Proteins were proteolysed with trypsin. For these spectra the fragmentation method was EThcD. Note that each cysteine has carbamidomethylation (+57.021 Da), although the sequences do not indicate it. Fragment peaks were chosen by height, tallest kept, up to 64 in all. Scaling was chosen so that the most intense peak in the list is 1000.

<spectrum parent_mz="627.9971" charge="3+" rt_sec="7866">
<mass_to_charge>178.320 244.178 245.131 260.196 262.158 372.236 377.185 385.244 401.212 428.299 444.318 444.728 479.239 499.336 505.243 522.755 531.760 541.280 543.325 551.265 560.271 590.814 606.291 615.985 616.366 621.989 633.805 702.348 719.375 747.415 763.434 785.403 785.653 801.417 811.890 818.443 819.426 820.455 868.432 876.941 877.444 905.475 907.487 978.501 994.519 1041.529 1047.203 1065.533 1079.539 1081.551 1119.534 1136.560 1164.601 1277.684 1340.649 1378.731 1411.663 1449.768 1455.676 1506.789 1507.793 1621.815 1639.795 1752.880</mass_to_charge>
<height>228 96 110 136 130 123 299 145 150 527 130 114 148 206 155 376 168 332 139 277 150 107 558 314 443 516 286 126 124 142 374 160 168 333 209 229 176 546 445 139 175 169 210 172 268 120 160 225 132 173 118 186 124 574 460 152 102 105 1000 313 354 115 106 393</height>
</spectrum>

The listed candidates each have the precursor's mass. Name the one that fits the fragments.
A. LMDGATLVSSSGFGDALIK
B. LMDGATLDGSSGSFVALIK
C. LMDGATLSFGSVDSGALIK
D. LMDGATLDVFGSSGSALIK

It's A: LMDGATLVSSSGFGDALIK.

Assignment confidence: probable, 90%
Fragment ions: [(260.196, "y2"), (444.318, "y4"), (616.366, "y6"), (763.434, "y7"), (820.455, "y8"), (907.487, "y9"), (994.519, "y10"), (1081.551, "y11"), (541.280, "y11(2+)"), (590.814, "y12(2+)"), (819.426, "y17(2+)"), (244.178, "z2"), (428.299, "z4"), (543.325, "z5"), (747.415, "z7"), (978.501, "z10"), (1065.533, "z11"), (1164.601, "z12"), (1277.684, "z13"), (1378.731, "z14"), (1449.768, "z15"), (1506.789, "z16"), (1621.815, "z17"), (245.131, "b2"), (702.348, "b7"), (801.417, "b8"), (1119.534, "b12"), (262.158, "c2"), (377.185, "c3"), (505.243, "c5"), (606.291, "c6"), (719.375, "c7"), (818.443, "c8"), (905.475, "c9"), (1079.539, "c11"), (1136.560, "c12"), (1340.649, "c14"), (1455.676, "c15"), (1639.795, "c17"), (1752.880, "c18"), (1507.793, "z16+H"), (621.989, "parent-H2O(3+)"), (385.244, "int(ATLV)")]